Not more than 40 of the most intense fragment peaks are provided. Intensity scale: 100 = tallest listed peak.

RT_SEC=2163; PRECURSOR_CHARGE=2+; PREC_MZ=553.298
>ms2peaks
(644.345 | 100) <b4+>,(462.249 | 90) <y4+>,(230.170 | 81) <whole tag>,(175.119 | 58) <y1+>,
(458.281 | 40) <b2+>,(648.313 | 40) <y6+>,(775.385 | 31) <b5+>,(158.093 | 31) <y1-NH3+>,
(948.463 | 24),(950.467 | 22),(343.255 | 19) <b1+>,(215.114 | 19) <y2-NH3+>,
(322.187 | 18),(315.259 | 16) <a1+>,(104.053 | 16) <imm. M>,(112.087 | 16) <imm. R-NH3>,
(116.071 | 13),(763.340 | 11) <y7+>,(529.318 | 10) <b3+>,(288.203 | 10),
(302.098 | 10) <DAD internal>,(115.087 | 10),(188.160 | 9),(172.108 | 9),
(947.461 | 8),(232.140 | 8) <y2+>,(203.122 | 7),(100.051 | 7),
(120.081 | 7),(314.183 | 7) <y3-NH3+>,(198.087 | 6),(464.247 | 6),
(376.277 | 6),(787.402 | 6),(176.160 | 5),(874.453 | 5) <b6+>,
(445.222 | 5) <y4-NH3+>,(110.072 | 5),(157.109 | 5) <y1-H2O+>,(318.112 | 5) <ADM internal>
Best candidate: (tmt)-IDADMVGR
Estimated confidence: almost certain
Explained intensity: 78% | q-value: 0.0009 | Source protein: Uridine 5'-monophosphate synthase (Umps, P13439) | Order not shown by the fragments: none

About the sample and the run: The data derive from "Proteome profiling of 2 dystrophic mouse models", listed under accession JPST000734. This sample is of Mus musculus origin. Experimental condition: strain: C57BL/6 background; material: tibialis anterior muscle; health: mixed: healthy and Duchenne muscular dystrophy models; time: 80 weeks of age; multiplexed genotypes: wild type, mdx, mdx52 (3 mice each); fraction: IEF fraction 22. The sample was digested using trypsin. How were the spectra acquired? On Q Exactive, using HCD.